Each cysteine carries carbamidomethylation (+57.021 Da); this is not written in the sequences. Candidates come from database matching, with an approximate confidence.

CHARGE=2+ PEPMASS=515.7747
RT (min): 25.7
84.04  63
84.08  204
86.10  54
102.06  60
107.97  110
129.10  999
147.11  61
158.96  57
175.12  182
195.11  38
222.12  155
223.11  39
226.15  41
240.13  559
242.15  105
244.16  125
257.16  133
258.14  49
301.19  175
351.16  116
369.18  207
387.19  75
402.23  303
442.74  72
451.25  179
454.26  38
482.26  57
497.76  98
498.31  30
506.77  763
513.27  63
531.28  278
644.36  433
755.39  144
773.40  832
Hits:
  EKELETGPK (0.99)
Mods: none | Calculated monoisotopic mass: 1029.5342 Da | Intensity explained: 84% | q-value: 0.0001 | From protein: Src substrate cortactin (CTTN, Q14247) | Position in protein: 71-79 | Taxon: Homo sapiens | Observed mass: 1029.535 Da | Stretches of unproven order: none
Peak annotations: imm(E-H2O) at 84.04 | imm(K-NH3) at 84.08 | imm(L/I) at 86.10 | a1 at 102.06 | y1-H2O at 129.10 | y1 at 147.11 | y2-H2O at 226.15 | b2-H2O at 240.13 | y2 at 244.16 | b2 at 258.14 | y3 at 301.19 | b3-H2O at 369.18 | b3 at 387.19 | y4 at 402.23 | y8-NH3++ at 442.74 | y8++ at 451.25 | b4-H2O at 482.26 | precursor-H2O++ at 506.77 | y5-H2O at 513.27 | y5 at 531.28 | y6 at 644.36 | y7-H2O at 755.39 | y7 at 773.40

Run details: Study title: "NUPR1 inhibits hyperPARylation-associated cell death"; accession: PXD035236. Derived from Homo sapiens. Sample details: strain: MiaPaCa-2; material: cell lysate immunoprecipitate; genotype: GFP-NUPR1 overexpression; treatment: control (complete DMEM); time: 24 h; extract: anti-GFP immunoprecipitation (GFP-Trap). The digesting enzyme was trypsin. Fragmentation by HCD; spectra measured on Q Exactive Plus.